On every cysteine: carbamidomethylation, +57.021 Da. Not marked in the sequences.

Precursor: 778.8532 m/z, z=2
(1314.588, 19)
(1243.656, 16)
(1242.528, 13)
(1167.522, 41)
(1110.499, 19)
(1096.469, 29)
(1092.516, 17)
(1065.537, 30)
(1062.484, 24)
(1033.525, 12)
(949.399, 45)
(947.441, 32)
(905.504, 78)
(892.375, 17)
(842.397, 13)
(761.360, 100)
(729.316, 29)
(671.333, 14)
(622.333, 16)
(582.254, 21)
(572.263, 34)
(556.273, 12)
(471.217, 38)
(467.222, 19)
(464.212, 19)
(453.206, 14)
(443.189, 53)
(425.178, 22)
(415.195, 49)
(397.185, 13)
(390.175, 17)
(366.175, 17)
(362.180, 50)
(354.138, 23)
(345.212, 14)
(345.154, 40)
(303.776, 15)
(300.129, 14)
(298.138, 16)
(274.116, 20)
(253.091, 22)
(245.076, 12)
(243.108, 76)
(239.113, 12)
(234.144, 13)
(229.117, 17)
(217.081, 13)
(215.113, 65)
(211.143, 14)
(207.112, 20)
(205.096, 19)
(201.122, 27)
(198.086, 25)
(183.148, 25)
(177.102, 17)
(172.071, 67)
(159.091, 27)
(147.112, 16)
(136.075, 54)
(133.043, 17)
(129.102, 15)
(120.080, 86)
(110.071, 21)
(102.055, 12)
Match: GGGAFGYFEVTHDIS
Est. probability: 0.99
Competing matches: none in contention
Mods: none
Monoisotopic mass: 1555.6943 Da
Mass error: -1.6 ppm
Matched intensity: 42%
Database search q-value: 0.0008
Termini: one end was not made by the enzyme
Order taken from the database: F8-E9, H12-S15
Labelled peaks: 102.055 (E immonium); 110.071 (H immonium); 120.080 (F immonium); 136.075 (Y immonium); 172.071 (b3); 201.122 (y2-H2O); 215.113 (a4); 243.108 (b4); 354.138 (internal-THD); 362.180 (a5); 366.175 (internal-HDI); 390.175 (b5); 453.206 (y4-H2O); 467.222 (internal-EVTH); 471.217 (y4); 572.263 (y5); 671.333 (y6); 947.441 (y8); 1110.499 (y9); 1167.522 (y10); 1314.588 (y11)

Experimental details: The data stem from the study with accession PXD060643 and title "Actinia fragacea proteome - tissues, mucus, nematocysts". In terms of species, the sample is from Actinia fragacea. Recorded for this sample: extract: SDT buffer protein extract, trypsin digest. Proteolytic enzyme: trypsin. Spectra were acquired by HCD fragmentation; the instrument was Q Exactive HF.